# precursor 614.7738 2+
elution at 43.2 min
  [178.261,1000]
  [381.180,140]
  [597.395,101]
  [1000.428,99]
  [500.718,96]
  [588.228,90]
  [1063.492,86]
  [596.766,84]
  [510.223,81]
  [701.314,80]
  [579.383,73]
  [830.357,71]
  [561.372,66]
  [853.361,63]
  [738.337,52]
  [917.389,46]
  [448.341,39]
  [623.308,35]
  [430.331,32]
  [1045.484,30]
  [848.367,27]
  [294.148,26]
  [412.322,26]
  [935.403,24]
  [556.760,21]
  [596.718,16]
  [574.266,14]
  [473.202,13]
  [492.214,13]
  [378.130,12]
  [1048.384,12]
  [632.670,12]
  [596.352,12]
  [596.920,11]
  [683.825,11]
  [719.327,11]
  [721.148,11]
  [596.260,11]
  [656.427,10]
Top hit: EVFDDLESKM[Oxidation]
Certainty: 0.99
Modifications: oxidation on M10; Chemical formula: C52H81N11O21S; Theoretical neutral mass: 1227.5329 Da; Precursor mass error: +0.1 ppm; Share of listed intensity explained: 41%; Protein match: Protein FAM118B (FAM118B, Q9BPY3); Location: 129-138; Stretches of unproven order: E1-V2
Interpreted peaks: 381.180 = y3 | 1000.428 = y8 | 500.718 = y8++ | 588.228 = b5-H2O | 1063.492 = b9 | 510.223 = y4 | 701.314 = b6-H2O | 830.357 = b7-H2O | 853.361 = y7 | 738.337 = y6 | 917.389 = b8-H2O | 623.308 = y5 | 1045.484 = b9-H2O | 848.367 = b7 | 294.148 = y2 | 935.403 = b8 | 473.202 = b4-H2O | 492.214 = y4-H2O | 378.130 = FDD internal | 719.327 = b6

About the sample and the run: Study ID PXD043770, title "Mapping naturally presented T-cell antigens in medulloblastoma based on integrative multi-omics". Biological source: Homo sapiens. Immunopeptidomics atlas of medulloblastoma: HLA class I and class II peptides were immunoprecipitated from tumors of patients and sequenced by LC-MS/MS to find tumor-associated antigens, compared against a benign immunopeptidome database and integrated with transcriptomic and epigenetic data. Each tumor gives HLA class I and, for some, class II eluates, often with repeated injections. Experimental condition: material: brain tumor tissue; clinical group: medulloblastoma; extract: HLA class I immunoprecipitation (W6/32). The samples were not digested with a protease. Fragment spectra were generated by CID and measured on Orbitrap Fusion Lumos.